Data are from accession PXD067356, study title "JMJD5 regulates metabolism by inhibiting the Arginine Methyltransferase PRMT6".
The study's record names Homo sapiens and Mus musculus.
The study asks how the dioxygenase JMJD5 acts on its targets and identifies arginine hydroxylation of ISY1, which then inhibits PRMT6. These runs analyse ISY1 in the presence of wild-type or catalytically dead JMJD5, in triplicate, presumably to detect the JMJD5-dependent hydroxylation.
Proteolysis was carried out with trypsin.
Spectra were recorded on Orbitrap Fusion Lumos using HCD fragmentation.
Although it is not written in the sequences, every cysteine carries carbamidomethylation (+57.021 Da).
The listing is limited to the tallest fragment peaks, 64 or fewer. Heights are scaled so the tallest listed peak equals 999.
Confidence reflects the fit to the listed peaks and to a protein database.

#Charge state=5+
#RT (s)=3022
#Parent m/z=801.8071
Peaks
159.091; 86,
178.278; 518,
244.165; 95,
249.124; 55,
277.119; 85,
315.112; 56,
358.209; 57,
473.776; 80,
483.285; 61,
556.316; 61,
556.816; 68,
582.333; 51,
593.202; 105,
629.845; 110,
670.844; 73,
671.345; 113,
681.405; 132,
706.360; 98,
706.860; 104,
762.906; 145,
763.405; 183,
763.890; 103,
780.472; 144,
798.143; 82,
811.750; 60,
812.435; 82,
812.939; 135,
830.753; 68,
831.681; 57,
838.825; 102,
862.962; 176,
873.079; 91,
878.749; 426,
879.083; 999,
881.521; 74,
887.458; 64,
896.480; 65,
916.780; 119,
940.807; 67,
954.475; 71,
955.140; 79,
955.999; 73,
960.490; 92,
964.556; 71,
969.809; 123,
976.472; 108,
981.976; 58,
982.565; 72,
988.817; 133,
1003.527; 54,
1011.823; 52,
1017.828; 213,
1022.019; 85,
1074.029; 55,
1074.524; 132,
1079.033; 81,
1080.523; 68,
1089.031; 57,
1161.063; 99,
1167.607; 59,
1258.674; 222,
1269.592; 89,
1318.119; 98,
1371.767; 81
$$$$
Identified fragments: 244.165 y2 +PK, 358.209 y3 +N, 670.844 y11++, 706.360 y12++ +A, 762.906 y13++ +I, 812.435 y14++ +V, 862.962 y15++ +T, 955.999 y16++ +W, 1079.033 y18++ +DM, 878.749 y22+++, 582.333 b5, 681.405 b6 +V, 780.472 b7 +V, 881.521 b8 +T, 982.565 b9 +T, 1258.674 b11 +FE, 629.845 b11++, 1371.767 b12 +L, 964.556 b9-H2O, 556.316 b10-H2O++, 556.816 b10-NH3++, 315.112 PGC internal, 593.202 PGCYD internal, 159.091 Imm-W, 671.345 y11++ M+1, 706.860 y12++ M+1, 763.405 y13++ M+1, 812.939 y14++ M+1, 879.083 y22+++ M+1
Peptide: SIRPQVVTTFELPGCYDMWTVIAPVRKEEEDNPK [fairly high, 90%]
Theoretical neutral mass: 4003.9812 Da | Mass error: +4.5 ppm | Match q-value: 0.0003 | Organism: Homo sapiens | Order taken from the database: S1-Q5, F10-E11, P13-Y16, D17-M18, P24-D31, P33-K34